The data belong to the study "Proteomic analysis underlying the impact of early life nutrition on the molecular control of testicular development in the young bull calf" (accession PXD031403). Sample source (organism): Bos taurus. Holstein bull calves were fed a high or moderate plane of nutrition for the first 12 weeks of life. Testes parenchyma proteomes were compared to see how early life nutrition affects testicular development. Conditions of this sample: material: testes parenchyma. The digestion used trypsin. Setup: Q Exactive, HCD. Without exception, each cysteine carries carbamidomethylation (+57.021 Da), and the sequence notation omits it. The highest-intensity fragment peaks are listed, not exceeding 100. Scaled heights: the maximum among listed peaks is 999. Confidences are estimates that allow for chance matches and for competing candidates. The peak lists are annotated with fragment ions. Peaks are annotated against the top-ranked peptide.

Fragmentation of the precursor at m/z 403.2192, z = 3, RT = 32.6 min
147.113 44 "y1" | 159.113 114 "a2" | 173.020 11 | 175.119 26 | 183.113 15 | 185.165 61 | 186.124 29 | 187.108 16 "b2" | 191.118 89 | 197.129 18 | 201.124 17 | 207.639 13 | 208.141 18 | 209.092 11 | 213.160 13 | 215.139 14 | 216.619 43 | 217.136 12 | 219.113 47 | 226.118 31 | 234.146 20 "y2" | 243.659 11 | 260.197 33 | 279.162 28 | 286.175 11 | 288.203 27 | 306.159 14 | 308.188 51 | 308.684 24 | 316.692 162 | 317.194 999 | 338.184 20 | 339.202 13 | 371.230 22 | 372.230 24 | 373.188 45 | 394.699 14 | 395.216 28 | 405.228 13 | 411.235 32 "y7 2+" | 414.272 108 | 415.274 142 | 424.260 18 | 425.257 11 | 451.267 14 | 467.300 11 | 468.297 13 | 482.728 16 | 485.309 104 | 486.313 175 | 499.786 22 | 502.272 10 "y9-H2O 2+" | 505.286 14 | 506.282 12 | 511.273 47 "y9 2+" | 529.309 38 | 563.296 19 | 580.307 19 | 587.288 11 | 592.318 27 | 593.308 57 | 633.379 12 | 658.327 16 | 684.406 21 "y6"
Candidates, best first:
1. SVAEHSLHLSK (0.50)
Observed mass: 1206.636 Da